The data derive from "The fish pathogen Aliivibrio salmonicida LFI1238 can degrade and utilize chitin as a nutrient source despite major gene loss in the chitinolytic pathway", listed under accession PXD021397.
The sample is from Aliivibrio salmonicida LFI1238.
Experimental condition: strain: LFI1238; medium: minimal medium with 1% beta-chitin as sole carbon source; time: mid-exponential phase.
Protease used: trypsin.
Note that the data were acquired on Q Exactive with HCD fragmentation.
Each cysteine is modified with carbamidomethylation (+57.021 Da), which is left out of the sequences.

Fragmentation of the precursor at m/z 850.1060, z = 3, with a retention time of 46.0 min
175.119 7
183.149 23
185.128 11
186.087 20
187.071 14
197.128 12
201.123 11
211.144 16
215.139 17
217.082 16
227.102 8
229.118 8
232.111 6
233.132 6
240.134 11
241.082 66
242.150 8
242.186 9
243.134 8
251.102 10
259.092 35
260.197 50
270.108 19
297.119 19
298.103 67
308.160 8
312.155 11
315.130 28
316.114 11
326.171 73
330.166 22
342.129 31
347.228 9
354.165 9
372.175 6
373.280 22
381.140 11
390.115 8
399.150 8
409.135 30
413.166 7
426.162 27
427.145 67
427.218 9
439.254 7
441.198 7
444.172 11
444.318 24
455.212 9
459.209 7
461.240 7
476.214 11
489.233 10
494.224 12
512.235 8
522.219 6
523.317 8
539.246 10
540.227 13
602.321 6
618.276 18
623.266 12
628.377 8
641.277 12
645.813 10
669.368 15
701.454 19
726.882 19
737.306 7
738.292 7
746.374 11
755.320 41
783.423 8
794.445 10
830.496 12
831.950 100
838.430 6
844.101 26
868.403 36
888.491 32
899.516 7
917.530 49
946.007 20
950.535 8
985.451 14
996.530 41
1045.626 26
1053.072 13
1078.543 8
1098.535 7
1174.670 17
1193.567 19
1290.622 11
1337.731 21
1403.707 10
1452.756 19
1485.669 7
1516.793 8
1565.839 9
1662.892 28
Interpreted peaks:
260.197 y2 +LK
373.280 y3 +L
444.318 y4 +A
701.454 y7 +GTV
830.496 y8 +E
917.530 y9 +S
1045.626 y10 +K
523.317 y10 2+
1174.670 y11 +E
1337.731 y12 +Y
669.368 y12 2+
1452.756 y13 +D
726.882 y13 2+
1565.839 y14 +I
783.423 y14 2+
1662.892 y15 +P
831.950 y15 2+
888.491 y16 2+ +L
946.007 y17 2+ +D
996.530 y18 2+ +T
1053.072 y19 2+ +L
186.087 b2 +QG
315.130 b3 +E
444.172 b4 +E
242.186 y2-H2O
899.516 y9-H2O
297.119 b3-H2O
298.103 b3-NH3
426.162 b4-H2O
427.145 b4-NH3
539.246 b5-H2O
540.227 b5-NH3
641.277 b6-NH3
755.320 b7-H2O
868.403 b8-H2O
1078.543 b10-H2O
1193.567 b11-H2O
1485.669 b13-H2O
844.101 parent-H2O 3+
183.149 int LP-CO
185.128 int AL
187.071 int GE
197.128 int LT-H2O
201.123 int TV
211.144 int LP
215.139 int LT
217.082 int TD
229.118 int DL
241.082 int EE-H2O
243.134 int EL
259.092 int EE
312.155 int LTD-H2O
316.114 int GEE
326.171 int DLP
330.166 int LTD
354.165 int EEL-H2O
372.175 int EEL
427.218 int TDLP
439.254 int DLPI
459.209 int ELTD
489.233 int PIDY
618.276 int PIDYE
746.374 int PIDYEK
Rank 1: QGEELTDLPIDYEKSEGTVALLK (prob. 0.99)
PTMs: none
Chemical formula: C112H182N26O41
Mass error: +0.2 ppm
Cleavages seen: 18 of 22
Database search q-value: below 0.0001
Protein match: DSBA-like thioredoxin domain-containing protein (VSAL_II0075, B6EQ61)
Protein positions: 180-202